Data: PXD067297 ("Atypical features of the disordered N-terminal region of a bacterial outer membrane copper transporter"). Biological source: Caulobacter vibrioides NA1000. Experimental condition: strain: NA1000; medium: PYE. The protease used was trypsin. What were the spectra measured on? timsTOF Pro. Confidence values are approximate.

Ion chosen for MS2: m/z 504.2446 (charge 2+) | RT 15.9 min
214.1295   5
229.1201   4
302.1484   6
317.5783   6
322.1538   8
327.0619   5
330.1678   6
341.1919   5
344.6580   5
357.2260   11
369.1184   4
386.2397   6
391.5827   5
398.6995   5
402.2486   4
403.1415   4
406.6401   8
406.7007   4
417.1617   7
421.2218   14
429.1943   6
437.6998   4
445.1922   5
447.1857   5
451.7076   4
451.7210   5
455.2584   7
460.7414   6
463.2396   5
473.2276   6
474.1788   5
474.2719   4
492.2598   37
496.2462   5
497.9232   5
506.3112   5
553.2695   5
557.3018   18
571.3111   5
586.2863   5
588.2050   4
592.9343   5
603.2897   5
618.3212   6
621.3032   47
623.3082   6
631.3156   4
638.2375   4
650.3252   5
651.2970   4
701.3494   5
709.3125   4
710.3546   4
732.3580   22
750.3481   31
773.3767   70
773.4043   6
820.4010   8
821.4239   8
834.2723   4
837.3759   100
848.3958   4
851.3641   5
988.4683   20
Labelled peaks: 322.1538 y2+ | 421.2218 y3+ | 492.2598 y4+ | 621.3032 y5+ | 750.3481 y6+ | 837.3759 y7+ | 357.2260 y3-CH4SO+ | 557.3018 y5-CH4SO+ | 603.2897 y5-H2O+ | 302.1484 y5-H2O++ | 773.3767 y7-CH4SO+ | 330.1678 internal-ISE | 417.1617 internal-SEEA | 429.1943 internal-EEAV
Shortlist:
* GISEEAVM(+15.99)R: almost certain
Formula: C40H70N12O16S
Intensity explained: 56%
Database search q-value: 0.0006
Protein: D-xylose 1-dehydrogenase (CCNA_03495, A0A0H3CDF4)
Location: 210-218
Species: Caulobacter vibrioides
Measured neutral mass: 1006.475 Da
Residues whose order the peaks leave open: G1-I2, M8-R9